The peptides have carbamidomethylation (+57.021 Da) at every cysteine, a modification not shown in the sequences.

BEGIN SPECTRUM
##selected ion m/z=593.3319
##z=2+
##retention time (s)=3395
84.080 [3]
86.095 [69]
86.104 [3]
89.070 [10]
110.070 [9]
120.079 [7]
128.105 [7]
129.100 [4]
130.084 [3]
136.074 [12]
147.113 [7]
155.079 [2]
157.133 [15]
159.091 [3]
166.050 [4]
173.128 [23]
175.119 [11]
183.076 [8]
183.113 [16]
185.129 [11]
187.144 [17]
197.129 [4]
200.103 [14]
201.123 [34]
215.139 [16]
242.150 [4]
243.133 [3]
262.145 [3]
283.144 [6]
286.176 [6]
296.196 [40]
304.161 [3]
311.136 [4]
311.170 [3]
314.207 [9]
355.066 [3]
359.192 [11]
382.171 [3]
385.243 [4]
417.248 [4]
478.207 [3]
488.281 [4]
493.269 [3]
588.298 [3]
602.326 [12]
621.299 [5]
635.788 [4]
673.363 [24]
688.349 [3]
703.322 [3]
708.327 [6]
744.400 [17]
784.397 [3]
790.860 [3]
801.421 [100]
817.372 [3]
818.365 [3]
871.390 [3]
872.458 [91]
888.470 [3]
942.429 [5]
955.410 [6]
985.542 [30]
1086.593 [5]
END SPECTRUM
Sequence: VTIAGAANALER
ID confidence: 99%
Mods: none
Elemental formula: C50H88N16O17
Monoisotopic mass: 1184.6513 Da
Precursor mass error: -1.8 ppm
Matched intensity: 78%
Bond coverage: 11 of 11
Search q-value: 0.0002
Order not shown by the fragments: none
Ions assigned: 175.119 y1 | 304.161 y2 | 417.248 y3 | 488.281 y4 | 602.326 y5 | 673.363 y6 | 744.400 y7 | 801.421 y8 | 872.458 y9 | 985.542 y10 | 493.269 y10++ | 1086.593 y11 | 201.123 b2 | 314.207 b3 | 385.243 b4 | 784.397 y8-NH3 | 183.113 b2-H2O | 296.196 b3-H2O | 173.128 a2 | 157.133 internal IA-CO | 185.129 internal IA | 187.144 internal TI-CO | 197.129 internal TI-H2O | 200.103 internal AGA | 215.139 internal TI | 242.150 internal IAG | 243.133 internal LE | 286.176 internal TIA | 86.095 immonium L/I

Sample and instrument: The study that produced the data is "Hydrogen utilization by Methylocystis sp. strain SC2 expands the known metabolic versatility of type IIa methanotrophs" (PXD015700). The sample was sourced from Methylocystis hydrogenophila. Sample conditions: strain: SC2; material: cells. Digestion of the proteins employed trypsin. The spectra were recorded on Q Exactive.